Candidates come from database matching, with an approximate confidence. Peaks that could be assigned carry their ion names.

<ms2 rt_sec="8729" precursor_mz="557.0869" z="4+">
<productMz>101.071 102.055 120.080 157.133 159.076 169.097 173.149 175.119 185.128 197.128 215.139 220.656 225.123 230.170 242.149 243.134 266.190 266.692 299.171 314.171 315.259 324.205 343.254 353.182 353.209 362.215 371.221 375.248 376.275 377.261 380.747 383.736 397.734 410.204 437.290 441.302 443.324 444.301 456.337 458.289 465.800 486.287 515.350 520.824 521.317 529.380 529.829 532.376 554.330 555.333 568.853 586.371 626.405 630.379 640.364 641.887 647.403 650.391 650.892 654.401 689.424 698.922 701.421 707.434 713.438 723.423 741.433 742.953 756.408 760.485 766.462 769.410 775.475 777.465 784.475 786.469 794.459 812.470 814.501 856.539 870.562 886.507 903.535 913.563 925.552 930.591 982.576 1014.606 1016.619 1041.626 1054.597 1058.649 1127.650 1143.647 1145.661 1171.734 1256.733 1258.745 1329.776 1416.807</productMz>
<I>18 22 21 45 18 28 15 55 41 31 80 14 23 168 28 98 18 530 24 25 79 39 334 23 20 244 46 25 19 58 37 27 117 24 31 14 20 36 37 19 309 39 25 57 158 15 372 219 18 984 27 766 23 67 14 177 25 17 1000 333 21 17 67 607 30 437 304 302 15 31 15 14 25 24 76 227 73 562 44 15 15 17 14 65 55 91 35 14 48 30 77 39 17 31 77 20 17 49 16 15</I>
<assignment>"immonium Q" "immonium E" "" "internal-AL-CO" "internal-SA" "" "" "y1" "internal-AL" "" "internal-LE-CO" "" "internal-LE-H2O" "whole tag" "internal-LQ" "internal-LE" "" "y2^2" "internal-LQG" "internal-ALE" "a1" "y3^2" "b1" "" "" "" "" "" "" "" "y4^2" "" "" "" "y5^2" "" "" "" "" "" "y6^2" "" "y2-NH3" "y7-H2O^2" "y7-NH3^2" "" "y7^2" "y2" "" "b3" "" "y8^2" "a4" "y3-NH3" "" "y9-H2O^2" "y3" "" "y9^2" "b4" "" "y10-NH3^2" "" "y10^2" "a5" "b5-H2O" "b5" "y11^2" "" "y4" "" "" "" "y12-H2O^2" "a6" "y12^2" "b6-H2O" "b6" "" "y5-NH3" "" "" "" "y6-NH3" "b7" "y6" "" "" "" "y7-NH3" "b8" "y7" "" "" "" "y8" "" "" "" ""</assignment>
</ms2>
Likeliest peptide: (tmt)-LPDVSALELQGLIDK(tmt)R
Confidence in the match: secure
Next best: none found
Mods: a TMT 6/10/11-plex tag on the N-terminus and a TMT 6/10/11-plex tag on K15; Explained intensity: 86%; Backbone bonds with an ion: 14 of 15; Protein match: Vitamin D-binding protein (GC, A0ABI7XRM3); Location: 430-445; Taxon: Felis catus

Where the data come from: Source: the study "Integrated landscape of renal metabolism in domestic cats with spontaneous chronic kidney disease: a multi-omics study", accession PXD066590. The analysed material came from Felis catus. Conditions of this sample: material: kidney medulla. Peptides were produced with trypsin as the protease. The mass spectrometer used for acquisition was Orbitrap Fusion Lumos.